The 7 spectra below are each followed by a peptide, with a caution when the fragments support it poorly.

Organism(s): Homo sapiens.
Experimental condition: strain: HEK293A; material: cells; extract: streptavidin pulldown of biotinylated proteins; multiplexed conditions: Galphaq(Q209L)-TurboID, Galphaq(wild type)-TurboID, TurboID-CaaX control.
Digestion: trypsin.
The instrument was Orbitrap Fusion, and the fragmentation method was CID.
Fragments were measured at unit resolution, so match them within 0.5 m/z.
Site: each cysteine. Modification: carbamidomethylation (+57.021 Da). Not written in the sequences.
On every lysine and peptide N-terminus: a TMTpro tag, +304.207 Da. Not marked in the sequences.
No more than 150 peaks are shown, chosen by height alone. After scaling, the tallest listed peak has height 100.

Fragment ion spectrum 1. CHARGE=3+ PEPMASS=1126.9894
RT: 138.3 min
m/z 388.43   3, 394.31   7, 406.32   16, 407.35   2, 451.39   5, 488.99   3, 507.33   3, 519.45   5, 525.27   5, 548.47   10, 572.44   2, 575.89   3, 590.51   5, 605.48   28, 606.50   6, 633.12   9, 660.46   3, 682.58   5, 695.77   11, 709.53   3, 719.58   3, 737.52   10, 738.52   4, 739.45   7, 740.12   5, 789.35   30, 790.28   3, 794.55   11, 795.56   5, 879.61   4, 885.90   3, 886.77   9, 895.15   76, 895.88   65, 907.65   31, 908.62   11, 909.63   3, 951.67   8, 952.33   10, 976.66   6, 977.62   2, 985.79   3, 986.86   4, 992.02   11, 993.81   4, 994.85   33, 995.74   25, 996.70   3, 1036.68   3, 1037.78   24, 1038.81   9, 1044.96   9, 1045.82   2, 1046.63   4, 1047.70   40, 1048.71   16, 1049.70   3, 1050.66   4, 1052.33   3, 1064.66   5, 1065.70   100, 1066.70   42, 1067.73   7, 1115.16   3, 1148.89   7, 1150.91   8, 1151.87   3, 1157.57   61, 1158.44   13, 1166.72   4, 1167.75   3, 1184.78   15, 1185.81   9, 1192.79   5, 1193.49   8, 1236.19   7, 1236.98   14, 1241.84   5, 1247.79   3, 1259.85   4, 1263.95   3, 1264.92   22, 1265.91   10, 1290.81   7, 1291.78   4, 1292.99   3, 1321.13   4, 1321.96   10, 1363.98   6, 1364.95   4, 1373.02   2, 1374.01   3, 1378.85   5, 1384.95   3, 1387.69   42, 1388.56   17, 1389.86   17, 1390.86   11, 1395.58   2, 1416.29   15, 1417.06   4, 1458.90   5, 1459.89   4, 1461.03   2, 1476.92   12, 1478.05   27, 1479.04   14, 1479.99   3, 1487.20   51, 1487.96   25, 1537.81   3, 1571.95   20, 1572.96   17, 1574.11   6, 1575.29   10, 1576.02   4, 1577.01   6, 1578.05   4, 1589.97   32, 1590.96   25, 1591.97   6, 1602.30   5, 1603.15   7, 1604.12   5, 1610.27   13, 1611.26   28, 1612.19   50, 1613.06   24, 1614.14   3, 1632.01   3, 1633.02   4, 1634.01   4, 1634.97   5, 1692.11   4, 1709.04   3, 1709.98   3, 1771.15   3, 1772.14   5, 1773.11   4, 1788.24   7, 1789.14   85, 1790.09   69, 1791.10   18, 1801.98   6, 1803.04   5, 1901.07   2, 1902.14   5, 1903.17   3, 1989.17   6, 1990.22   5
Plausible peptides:
  TPSFGISAPQVSIPDVN[Deamidated]VNLKGPK - 65%
  TPSFGISAPQVSIPDVNVN[Deamidated]LKGPK - 15%
  TPSFGISAPQVSIPDVNVNLKGPK via the M+1 peak - 5%
  none of these - 15%
Organism: Homo sapiens
Peak identities (first sequence):
m/z 406.32: b1
m/z 407.35: b1 13C
m/z 451.39: y1
m/z 548.47: y2
m/z 572.44: b3-H2O
m/z 590.51: b3
m/z 605.48: y3
m/z 606.50: y3 13C
m/z 633.12: y6++
m/z 737.52: b4
m/z 738.52: b4 13C
m/z 794.55: b5
m/z 895.88: y11++
m/z 907.65: b6
m/z 908.62: b6 13C
m/z 952.33: y12++
m/z 976.66: b7-H2O
m/z 977.62: b7-H2O 13C
m/z 992.02: y23+++
m/z 1037.78: y4
m/z 1038.81: y4 13C
m/z 1047.70: b8-H2O
m/z 1048.71: b8-H2O 13C
m/z 1065.70: b8
m/z 1066.70: b8 13C
m/z 1115.16: b19++
m/z 1150.91: y5
m/z 1151.87: y5 13C
m/z 1157.57: y16++
m/z 1193.49: y17++
m/z 1236.98: y18++
m/z 1264.92: y6
m/z 1265.91: y6 13C
m/z 1290.81: b10
m/z 1291.78: b10 13C
m/z 1321.96: y20++
m/z 1363.98: y7
m/z 1364.95: y7 13C
m/z 1387.69: b21++
m/z 1389.86: b11
m/z 1390.86: b11 13C
m/z 1395.58: y21++
m/z 1416.29: b22++
m/z 1458.90: b12-H2O
m/z 1476.92: b12
m/z 1479.04: y8
m/z 1479.99: y8 13C
m/z 1487.20: y23++
m/z 1571.95: b13-H2O
m/z 1572.96: b13-H2O 13C
m/z 1589.97: b13
m/z 1590.96: b13 13C
m/z 1772.14: y11-H2O
m/z 1801.98: b15
m/z 1803.04: b15 13C
m/z 1901.07: b16

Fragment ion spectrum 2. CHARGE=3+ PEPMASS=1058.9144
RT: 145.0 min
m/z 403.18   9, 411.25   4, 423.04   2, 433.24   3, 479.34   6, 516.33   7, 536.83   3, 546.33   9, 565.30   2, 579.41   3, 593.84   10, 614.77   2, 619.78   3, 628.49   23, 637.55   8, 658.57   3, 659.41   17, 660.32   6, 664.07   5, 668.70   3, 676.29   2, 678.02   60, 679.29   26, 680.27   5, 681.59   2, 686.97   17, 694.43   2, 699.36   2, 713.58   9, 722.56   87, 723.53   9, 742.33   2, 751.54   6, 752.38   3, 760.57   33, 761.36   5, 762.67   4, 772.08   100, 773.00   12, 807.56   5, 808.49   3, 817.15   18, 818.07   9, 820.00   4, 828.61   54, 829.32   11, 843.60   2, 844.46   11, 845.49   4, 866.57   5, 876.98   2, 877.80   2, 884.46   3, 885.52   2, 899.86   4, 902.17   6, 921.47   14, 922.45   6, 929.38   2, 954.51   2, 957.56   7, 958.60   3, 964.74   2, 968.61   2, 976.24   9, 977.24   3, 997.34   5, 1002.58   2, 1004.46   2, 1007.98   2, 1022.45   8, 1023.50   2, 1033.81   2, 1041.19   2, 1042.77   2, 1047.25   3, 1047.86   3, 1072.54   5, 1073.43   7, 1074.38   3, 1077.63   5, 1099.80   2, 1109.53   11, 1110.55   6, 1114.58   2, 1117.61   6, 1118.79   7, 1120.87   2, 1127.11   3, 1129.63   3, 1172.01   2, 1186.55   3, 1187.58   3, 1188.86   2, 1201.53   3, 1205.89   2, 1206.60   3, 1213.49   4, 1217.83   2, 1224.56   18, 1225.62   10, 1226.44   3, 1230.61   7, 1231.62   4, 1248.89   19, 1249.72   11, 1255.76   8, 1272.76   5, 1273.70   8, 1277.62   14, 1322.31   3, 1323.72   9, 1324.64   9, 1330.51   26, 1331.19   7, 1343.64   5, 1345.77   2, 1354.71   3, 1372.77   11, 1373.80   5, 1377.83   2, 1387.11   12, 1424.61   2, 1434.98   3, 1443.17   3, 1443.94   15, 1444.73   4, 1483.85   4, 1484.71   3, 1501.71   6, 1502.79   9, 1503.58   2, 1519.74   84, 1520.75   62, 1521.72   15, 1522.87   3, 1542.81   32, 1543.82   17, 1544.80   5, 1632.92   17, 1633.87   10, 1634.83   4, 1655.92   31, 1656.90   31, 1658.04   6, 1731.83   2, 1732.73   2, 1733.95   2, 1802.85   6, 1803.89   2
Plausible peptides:
  RASSGLPRNTVVLFVPQQEAW[Dioxidation]VVER - 35%
  none of these - 65%
Peak identities:
m/z 403.18: y3
m/z 637.55: y10++
m/z 686.97: y11++
m/z 722.56: b11++
m/z 760.57: y12++
m/z 772.08: b12++
m/z 817.15: y13++
m/z 828.61: b13++
m/z 866.57: y14++
m/z 1129.63: b8
m/z 1273.70: y10
m/z 1322.31: y23++
m/z 1354.71: y11-H2O
m/z 1372.77: y11
m/z 1373.80: y11 13C
m/z 1387.11: b22++
m/z 1443.94: b11
m/z 1502.79: y12-NH3
m/z 1519.74: y12
m/z 1520.75: y12 13C
m/z 1542.81: b12
m/z 1543.82: b12 13C
m/z 1632.92: y13
m/z 1633.87: y13 13C
m/z 1655.92: b13
m/z 1656.90: b13 13C
m/z 1731.83: y14
m/z 1732.73: y14 13C

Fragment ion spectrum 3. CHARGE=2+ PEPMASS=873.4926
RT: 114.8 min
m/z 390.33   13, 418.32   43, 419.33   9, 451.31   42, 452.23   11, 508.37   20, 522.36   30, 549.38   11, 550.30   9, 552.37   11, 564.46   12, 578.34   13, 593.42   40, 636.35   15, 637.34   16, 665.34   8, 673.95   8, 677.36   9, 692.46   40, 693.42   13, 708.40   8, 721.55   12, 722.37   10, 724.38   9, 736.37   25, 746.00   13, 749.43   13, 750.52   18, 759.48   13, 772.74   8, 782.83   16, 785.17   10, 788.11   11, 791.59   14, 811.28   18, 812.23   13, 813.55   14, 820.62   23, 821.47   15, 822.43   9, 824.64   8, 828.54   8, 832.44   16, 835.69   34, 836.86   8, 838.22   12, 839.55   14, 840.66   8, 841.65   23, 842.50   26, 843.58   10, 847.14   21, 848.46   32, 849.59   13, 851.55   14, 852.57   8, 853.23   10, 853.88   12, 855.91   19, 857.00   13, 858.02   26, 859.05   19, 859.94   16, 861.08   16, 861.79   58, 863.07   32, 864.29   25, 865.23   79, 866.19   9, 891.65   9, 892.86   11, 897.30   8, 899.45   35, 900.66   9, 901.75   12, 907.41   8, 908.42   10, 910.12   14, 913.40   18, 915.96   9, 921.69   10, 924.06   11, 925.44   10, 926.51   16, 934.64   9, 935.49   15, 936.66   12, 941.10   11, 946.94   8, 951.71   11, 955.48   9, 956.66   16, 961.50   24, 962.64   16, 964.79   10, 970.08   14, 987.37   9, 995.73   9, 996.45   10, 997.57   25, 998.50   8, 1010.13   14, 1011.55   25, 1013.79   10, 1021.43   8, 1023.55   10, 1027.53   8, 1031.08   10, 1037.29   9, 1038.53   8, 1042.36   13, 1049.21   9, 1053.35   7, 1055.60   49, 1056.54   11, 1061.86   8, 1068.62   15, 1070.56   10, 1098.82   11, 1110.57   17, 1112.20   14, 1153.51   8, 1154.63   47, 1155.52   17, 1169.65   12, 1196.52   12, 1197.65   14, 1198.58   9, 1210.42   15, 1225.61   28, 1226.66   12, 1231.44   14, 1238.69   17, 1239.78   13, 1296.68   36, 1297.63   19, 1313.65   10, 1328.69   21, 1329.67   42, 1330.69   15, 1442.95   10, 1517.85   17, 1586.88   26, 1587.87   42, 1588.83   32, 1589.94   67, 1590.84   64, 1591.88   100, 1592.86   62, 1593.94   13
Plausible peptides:
  LMSLAN[Deamidated]SSEGK - 90%
Calculated mass: 1744.9526 Da | Intensity explained: 16% | Cleavages seen: 10 of 10 | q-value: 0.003 | Organism: Homo sapiens
Peak identities:
m/z 390.33: a1
m/z 418.32: b1
m/z 419.33: b1 13C
m/z 451.31: y1
m/z 452.23: y1 13C
m/z 508.37: y2
m/z 549.38: b2
m/z 636.35: b3
m/z 637.34: y3
m/z 721.55: a4
m/z 724.38: y4
m/z 749.43: b4
m/z 811.28: y5
m/z 820.62: b5
m/z 821.47: b5 13C
m/z 907.41: a6
m/z 926.51: y6
m/z 935.49: b6
m/z 997.57: y7
m/z 998.50: y7 13C
m/z 1110.57: y8
m/z 1197.65: y9
m/z 1198.58: y9 13C
m/z 1238.69: b9
m/z 1239.78: b9 13C
m/z 1328.69: y10

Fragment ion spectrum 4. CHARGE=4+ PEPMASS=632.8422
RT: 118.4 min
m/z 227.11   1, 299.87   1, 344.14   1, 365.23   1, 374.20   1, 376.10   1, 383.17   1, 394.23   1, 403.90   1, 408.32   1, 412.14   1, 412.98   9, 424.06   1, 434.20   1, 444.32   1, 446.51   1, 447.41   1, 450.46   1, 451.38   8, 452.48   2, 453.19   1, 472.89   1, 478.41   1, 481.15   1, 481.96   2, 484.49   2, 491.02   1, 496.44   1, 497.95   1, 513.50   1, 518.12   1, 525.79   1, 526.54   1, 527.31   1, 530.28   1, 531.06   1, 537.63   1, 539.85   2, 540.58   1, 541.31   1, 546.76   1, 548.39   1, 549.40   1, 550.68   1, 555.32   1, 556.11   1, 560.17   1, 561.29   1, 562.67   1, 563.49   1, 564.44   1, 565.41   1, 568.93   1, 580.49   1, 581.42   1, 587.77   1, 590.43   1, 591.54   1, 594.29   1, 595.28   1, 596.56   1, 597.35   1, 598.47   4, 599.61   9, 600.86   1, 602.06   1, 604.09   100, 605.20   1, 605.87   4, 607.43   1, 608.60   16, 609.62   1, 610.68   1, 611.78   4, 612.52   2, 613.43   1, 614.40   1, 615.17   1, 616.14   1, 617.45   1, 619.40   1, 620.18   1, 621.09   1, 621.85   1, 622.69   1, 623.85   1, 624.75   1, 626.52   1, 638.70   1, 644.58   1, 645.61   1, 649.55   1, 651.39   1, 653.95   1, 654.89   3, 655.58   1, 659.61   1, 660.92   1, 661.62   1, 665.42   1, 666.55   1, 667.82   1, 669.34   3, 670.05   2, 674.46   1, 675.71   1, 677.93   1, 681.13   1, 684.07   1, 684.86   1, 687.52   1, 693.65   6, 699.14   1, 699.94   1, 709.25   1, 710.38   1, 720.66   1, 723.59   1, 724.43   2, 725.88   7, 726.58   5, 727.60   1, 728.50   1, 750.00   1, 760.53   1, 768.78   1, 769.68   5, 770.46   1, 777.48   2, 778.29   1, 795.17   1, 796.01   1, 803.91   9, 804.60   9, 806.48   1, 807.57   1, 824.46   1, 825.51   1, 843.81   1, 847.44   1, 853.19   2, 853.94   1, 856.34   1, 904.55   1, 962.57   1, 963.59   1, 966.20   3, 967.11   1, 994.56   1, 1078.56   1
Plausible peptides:
  EGAKDIDISS[Phospho]PEFK - 95%
Calculated mass: 2527.3393 Da | Intensity explained: 25% | Cleavages seen: 7 of 13 | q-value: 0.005 | Organism: Homo sapiens
Peak identities:
m/z 412.98: y4++
m/z 451.38: y1
m/z 452.48: y1 13C
m/z 598.47: y2
m/z 608.60: p-H3PO4++++
m/z 611.78: b6++
m/z 669.34: b7++
m/z 725.88: b8++
m/z 769.68: b9++
m/z 803.91: b10-H3PO4++
m/z 966.20: b12++

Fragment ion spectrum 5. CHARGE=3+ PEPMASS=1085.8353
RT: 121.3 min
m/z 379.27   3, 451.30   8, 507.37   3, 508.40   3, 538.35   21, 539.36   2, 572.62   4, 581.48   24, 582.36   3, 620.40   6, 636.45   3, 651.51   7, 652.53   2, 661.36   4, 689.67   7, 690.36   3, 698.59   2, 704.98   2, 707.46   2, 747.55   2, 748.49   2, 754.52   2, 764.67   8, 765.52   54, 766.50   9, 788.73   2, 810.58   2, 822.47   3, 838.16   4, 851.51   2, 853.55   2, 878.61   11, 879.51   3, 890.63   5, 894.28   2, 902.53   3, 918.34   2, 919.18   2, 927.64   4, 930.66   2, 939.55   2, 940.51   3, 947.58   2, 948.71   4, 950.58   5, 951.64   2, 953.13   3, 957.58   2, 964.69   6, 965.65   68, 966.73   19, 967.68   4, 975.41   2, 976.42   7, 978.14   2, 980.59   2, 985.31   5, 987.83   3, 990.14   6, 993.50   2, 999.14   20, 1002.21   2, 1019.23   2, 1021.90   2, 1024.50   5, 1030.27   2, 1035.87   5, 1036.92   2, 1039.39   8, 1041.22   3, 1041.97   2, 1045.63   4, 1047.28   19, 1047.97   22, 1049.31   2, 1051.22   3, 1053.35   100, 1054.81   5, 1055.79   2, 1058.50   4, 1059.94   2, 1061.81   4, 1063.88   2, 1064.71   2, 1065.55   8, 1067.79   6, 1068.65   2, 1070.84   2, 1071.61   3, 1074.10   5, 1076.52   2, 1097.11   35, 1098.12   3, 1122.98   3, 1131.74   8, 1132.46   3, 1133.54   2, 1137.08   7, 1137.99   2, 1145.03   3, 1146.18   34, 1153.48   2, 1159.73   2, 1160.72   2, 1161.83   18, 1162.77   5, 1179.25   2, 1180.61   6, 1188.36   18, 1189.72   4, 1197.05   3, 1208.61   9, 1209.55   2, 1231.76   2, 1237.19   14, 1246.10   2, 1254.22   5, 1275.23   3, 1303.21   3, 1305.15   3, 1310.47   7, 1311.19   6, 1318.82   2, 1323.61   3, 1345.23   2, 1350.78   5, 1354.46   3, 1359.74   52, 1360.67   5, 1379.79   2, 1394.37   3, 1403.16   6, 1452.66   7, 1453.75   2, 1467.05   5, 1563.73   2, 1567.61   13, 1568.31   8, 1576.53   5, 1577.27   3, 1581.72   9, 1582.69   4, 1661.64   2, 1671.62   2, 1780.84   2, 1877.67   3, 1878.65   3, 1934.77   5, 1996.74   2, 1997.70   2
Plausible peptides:
  SDISDQEEDEES[Phospho]EGCPVSINLSK - 98%
Calculated mass: 3254.4671 Da | Intensity explained: 57% | Cleavages seen: 19 of 22 | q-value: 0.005 | Organism: Homo sapiens
Peak identities:
m/z 451.30: y1
m/z 507.37: b2
m/z 538.35: y2
m/z 539.36: y2 13C
m/z 581.48: y8++
m/z 620.40: b3
m/z 651.51: y3
m/z 652.53: y3 13C
m/z 707.46: b4
m/z 748.49: y4-NH3
m/z 754.52: y11++
m/z 765.52: y4
m/z 766.50: y4 13C
m/z 822.47: b5
m/z 878.61: y5
m/z 879.51: y5 13C
m/z 902.53: y13++
m/z 950.58: b6
m/z 951.64: b6 13C
m/z 965.65: y6
m/z 966.73: y6 13C
m/z 999.14: b15-H3PO4++
m/z 1024.50: y15++
m/z 1053.35: p-H3PO4+++
m/z 1146.18: b17++
m/z 1161.83: y8
m/z 1162.77: y8 13C
m/z 1197.05: b19-H3PO4++
m/z 1208.61: b8
m/z 1209.55: b8 13C
m/z 1237.19: b19-H2O++
m/z 1254.22: b20-H3PO4++
m/z 1275.23: y19++
m/z 1323.61: b9
m/z 1359.74: b21++
m/z 1403.16: b22++
m/z 1452.66: b10
m/z 1453.75: b10 13C
m/z 1563.73: b11-H2O
m/z 1581.72: b11
m/z 1582.69: b11 13C
m/z 1877.67: b13
m/z 1878.65: b13 13C
m/z 1934.77: b14
m/z 1996.74: b15-H3PO4
m/z 1997.70: b15-H3PO4 13C

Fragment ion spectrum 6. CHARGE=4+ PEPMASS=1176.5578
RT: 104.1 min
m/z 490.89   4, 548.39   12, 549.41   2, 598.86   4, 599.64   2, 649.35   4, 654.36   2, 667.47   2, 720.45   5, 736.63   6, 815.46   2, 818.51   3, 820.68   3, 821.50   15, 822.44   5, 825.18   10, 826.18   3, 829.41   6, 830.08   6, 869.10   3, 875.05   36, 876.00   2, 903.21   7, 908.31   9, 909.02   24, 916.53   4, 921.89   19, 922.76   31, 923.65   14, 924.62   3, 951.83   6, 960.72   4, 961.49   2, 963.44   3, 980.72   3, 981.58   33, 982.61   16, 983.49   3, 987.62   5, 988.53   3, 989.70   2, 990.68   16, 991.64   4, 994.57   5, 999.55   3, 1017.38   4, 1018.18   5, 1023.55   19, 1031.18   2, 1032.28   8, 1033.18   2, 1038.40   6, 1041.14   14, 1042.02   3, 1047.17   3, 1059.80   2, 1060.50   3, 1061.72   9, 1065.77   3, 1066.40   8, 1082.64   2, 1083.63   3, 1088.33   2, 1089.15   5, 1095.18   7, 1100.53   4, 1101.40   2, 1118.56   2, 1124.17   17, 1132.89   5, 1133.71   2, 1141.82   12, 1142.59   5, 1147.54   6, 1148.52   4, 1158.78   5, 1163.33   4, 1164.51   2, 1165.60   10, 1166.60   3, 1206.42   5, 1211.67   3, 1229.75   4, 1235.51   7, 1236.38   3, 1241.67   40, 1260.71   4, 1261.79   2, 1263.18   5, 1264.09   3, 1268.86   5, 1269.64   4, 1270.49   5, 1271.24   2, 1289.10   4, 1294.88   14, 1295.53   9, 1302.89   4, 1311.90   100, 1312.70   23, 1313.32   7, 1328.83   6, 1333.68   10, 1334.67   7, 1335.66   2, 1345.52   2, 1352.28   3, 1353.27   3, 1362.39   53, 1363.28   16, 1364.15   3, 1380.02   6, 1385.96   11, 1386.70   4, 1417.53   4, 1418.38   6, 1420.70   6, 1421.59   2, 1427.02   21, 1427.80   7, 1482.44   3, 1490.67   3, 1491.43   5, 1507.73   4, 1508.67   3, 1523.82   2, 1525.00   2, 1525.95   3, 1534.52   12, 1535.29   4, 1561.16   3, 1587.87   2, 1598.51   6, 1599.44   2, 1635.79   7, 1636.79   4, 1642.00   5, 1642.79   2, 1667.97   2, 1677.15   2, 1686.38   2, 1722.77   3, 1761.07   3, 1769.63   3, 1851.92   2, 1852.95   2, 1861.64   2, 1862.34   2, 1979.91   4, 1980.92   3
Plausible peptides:
  SQEATCPSPASSGASQETPNECSDDFGEFQSEKPK via the M+1 peak - 75%
  SQEATCPSPASSGASQETPN[Deamidated]ECSDDFGEFQSEKPK - 5%
  none of these - 20%
Organism: Homo sapiens
Peak identities (first sequence):
m/z 548.39: y2
m/z 549.41: y2 13C
m/z 649.35: b3
m/z 720.45: b4
m/z 821.50: b5
m/z 822.44: b5 13C
m/z 875.05: y17+++
m/z 980.72: y3
m/z 981.58: b6
m/z 982.61: b6 13C
m/z 990.68: b17++
m/z 1023.55: y21+++
m/z 1032.28: b18-H2O++
m/z 1041.14: b18++
m/z 1061.72: y13++ or b7-NH3
m/z 1124.17: y25+++
m/z 1141.82: y14++ or y26-H2O+++
m/z 1165.60: b8
m/z 1166.60: b8 13C
m/z 1241.67: y29+++
m/z 1294.88: y30+++
m/z 1311.90: y17++
m/z 1333.68: b10
m/z 1362.39: y18++
m/z 1420.70: b11
m/z 1421.59: b11 13C
m/z 1427.02: y19++
m/z 1507.73: b12
m/z 1508.67: b12 13C
m/z 1534.52: y21++
m/z 1635.79: b14
m/z 1636.79: b14 13C
m/z 1722.77: b15
m/z 1979.91: b17
m/z 1980.92: b17 13C

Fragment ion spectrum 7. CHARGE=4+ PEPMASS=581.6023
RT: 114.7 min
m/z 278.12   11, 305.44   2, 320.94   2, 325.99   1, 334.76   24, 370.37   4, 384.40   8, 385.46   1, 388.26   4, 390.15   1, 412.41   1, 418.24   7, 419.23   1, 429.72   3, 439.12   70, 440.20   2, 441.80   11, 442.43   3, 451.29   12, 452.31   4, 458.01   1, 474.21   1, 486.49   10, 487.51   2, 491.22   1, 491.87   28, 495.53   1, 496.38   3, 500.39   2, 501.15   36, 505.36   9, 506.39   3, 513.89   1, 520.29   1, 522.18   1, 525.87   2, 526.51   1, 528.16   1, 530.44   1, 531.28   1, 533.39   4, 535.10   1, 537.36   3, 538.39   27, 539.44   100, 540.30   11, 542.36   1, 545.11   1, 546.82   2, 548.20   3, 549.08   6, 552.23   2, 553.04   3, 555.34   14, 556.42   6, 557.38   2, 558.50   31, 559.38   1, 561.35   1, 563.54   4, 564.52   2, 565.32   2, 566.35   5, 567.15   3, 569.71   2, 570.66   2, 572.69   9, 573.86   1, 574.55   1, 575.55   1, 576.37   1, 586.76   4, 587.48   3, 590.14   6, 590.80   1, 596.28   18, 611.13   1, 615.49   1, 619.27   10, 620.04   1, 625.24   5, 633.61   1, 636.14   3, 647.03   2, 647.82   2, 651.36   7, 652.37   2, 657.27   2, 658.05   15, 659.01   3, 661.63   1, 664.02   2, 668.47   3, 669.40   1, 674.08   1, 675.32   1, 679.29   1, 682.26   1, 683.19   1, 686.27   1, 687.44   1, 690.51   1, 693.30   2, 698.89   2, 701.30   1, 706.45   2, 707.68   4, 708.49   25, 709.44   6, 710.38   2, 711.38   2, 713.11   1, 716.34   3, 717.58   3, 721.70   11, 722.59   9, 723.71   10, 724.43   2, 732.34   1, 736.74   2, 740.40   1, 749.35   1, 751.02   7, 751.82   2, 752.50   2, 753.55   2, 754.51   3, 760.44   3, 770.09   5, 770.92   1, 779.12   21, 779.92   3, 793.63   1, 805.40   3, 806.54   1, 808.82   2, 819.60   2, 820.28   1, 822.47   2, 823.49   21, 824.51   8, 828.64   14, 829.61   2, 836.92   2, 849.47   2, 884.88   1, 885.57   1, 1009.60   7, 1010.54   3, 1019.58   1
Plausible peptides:
  IHLVDKWN[Deamidated]GLSK - 95%
Calculated mass: 2322.3881 Da | Intensity explained: 62% | Cleavages seen: 11 of 11 | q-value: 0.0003 | Organism: Homo sapiens
Peak identities:
m/z 278.12: b2++
m/z 334.76: b3++
m/z 418.24: b1
m/z 419.23: b1 13C
m/z 439.12: b6+++
m/z 441.80: b5++
m/z 451.29: y1
m/z 452.31: y1 13C
m/z 501.15: b7+++
m/z 505.36: y6++
m/z 537.36: b2-H2O
m/z 538.39: y2
m/z 539.44: b8+++
m/z 555.34: b2
m/z 556.42: b2 13C
m/z 558.50: b9+++
m/z 596.28: b10+++
m/z 651.36: y3
m/z 652.37: y3 13C
m/z 658.05: b6++
m/z 668.47: b3
m/z 669.40: b3 13C
m/z 708.49: y4
m/z 709.44: y4 13C
m/z 721.70: y7++
m/z 751.02: b7++
m/z 779.12: y8++
m/z 823.49: y5
m/z 824.51: y5 13C
m/z 1009.60: y6
m/z 1010.54: y6 13C